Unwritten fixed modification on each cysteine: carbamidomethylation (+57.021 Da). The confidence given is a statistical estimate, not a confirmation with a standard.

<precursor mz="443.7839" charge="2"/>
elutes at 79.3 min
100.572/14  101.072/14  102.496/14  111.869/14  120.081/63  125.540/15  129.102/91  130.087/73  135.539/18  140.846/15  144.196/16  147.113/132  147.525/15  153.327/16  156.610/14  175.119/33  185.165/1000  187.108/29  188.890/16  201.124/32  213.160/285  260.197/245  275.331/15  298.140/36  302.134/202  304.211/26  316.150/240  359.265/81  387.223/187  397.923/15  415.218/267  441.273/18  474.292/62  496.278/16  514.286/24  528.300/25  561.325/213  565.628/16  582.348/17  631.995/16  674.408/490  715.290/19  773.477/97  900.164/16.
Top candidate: IVISDVLK (confident)
Elemental formula: C41H75N9O12
Precursor error: -0.3 ppm
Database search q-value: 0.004
Measured neutral mass: 885.553 Da
Residues the ladder does not order: none
Peak labels: 185.17 -> a2 | 674.41 -> y6 | 213.16 -> b2 | 415.22 -> VISD internal | 260.20 -> y2 | 316.15 -> ISD internal | 561.33 -> y5 | 302.13 -> SDV internal | 147.11 -> y1 | 773.48 -> y7 | 129.10 -> y1-H2O | 359.27 -> y3 | 130.09 -> y1-NH3 | 474.29 -> y4 | 298.14 -> ISD-H2O internal | 201.12 -> IS internal | 528.30 -> b5

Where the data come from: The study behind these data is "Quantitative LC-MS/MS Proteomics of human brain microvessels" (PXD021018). The sample derives from Homo sapiens. Experimental condition: material: brain microvessels; extract: tryptic peptides (FASP). The proteins were cleaved with trypsin. The instrument in this experiment was Q Exactive HF; ions were fragmented by HCD.